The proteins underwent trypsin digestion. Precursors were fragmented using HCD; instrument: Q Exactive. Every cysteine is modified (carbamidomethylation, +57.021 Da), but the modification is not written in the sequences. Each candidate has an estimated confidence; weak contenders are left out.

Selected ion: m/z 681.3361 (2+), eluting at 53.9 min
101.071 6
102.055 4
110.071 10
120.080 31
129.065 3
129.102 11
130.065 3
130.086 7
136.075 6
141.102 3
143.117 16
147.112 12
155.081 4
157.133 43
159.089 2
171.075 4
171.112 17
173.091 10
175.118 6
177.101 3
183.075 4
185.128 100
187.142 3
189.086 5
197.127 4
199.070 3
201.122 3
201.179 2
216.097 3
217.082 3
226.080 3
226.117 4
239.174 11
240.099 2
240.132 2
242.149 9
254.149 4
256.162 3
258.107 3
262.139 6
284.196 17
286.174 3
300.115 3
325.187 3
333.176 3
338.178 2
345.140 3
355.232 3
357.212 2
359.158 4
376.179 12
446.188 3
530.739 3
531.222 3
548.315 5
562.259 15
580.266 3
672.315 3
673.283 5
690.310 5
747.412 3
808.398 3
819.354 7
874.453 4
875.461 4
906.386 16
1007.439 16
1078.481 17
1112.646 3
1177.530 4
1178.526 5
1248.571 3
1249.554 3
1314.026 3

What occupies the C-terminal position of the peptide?
K (lysine).

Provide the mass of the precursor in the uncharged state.
The calculation (m/z − 1.00728) × 2 returns 1360.658 Da.

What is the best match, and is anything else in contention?
#1 IAVATSEQWNDK - 99%

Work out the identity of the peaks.
- 147.112: y1
- 262.139: y2
- 376.179: y3
- 562.259: y4
- 690.310: y5
- 819.354: y6
- 906.386: y7
- 1007.439: y8
- 1078.481: y9
- 1177.530: y10
- 1248.571: y11
- 185.128: b2
- 284.196: b3
- 355.232: b4
- 129.102: y1-H2O
- 130.086: y1-NH3
- 359.158: y3-NH3
- 672.315: y5-H2O
- 673.283: y5-NH3
- 530.739: y9-H2O(2+)
- 531.222: y9-NH3(2+)
- 580.266: y10-H2O(2+)
- 157.133: a2
- 143.117: int. AV-CO
- 155.081: int. AT-H2O
- 171.075: int. TS-H2O
- 171.112: int. AV
- 173.091: int. AT
- 189.086: int. TS
- 199.070: int. SE-H2O
- 217.082: int. SE
- 242.149: int. AVA
- 258.107: int. EQ
- 345.140: int. SEQ
- 446.188: int. TSEQ
- 101.071: imm Q
- 102.055: imm E
- 159.089: imm W
- 1178.526: y10 iso1

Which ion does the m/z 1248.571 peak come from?
Peak at m/z 1248.571, assigned y11: the last 11 residues (AVATSEQWNDK), charge 1+.